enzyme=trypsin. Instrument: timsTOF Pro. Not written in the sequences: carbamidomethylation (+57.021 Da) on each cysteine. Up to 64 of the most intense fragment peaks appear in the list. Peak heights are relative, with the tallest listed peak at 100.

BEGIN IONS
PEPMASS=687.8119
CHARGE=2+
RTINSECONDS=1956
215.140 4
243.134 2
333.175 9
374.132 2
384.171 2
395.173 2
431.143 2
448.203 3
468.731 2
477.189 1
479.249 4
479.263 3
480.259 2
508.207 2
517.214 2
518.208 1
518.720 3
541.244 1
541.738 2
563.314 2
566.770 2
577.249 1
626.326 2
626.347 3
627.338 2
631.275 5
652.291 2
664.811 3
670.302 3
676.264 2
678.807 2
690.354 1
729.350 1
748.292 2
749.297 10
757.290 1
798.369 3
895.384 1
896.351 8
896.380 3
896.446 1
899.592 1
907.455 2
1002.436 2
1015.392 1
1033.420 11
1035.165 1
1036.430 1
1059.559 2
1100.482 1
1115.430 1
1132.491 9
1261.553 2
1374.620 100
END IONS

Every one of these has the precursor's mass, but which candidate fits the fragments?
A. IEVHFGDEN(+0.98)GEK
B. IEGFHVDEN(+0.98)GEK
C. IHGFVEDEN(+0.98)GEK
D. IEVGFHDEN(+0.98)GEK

Choice A (IEVHFGDEN(+0.98)GEK). The matched b and y ions number 14 for A, 8 for B, 6 for C and 10 for D.

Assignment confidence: confident
Identified fragments:
1374.62	precursor
1033.42	y9
749.30	y7
1132.49	y10
333.18	y3
896.35	y8
631.28	y11^2
215.14	a2
448.20	y4
798.37	b7
479.26	b4
626.33	b5
243.13	b2
431.14	int EN(+0.98)GE
517.21	y9^2
678.81	precursor-H2O^2
508.21	y9-H2O^2
1261.55	y11
577.25	y5
1015.39	y9-H2O